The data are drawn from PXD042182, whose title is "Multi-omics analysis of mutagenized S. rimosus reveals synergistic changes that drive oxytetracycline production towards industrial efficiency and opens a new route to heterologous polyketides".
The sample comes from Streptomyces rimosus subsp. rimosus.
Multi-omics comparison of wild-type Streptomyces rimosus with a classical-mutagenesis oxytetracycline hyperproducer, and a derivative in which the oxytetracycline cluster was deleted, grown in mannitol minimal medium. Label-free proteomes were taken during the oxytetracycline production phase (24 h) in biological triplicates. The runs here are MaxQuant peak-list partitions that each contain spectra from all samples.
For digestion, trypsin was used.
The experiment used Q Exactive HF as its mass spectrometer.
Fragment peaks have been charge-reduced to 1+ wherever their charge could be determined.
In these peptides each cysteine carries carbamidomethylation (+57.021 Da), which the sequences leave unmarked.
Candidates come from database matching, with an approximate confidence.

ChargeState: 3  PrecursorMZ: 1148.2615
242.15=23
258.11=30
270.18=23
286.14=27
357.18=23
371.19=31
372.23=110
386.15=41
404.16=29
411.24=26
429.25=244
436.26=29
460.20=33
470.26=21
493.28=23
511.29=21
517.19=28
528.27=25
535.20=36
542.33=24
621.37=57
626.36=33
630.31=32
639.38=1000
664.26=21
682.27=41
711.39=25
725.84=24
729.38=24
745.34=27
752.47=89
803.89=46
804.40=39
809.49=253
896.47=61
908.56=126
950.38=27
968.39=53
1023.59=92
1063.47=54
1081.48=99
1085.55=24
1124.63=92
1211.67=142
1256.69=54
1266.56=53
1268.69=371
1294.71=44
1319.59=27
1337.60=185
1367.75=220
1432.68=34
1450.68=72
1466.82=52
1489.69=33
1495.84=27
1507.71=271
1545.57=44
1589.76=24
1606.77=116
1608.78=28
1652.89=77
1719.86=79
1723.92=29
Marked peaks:
internal QI: 242.15
internal AGE: 258.11
internal LGV: 270.18
internal GEV: 286.14
internal AGEV: 357.18
internal LAGE: 371.19
y4: 372.23
b5-H2O: 386.15
b5: 404.16
y5: 429.25
internal PLGPA: 436.26
internal PLGPAG: 493.28
b6-H2O: 517.19
b6: 535.20
y6: 542.33
y7: 639.38
b7-H2O: 664.26
b7: 682.27
y8: 752.47
y9: 809.49
y10: 908.56
b10-H2O: 950.38
b10: 968.39
y11: 1023.59
b11-H2O: 1063.47
b11: 1081.48
y12: 1124.63
y13: 1211.67
b13: 1266.56
y14: 1268.69
b14-H2O: 1319.59
b14: 1337.60
y15: 1367.75
b15-H2O: 1432.68
b15: 1450.68
y16: 1466.82
b16-H2O: 1489.69
b16: 1507.71
b17-NH3: 1589.76
b17: 1606.77
y18: 1652.89
b18: 1719.86
y19: 1723.92
Shortlist:
* SMGGAMFGTQIGQALGVLAGEVVGSTDVGLPLGPAGK - 99%
PTMs: none
Precursor mass error: -0.3 ppm
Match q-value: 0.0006
Protein's organism: Streptomyces rimosus
Stretches of unproven order: S1-A5, G8-Q10, G12-Q13, G20-E21, P34-K37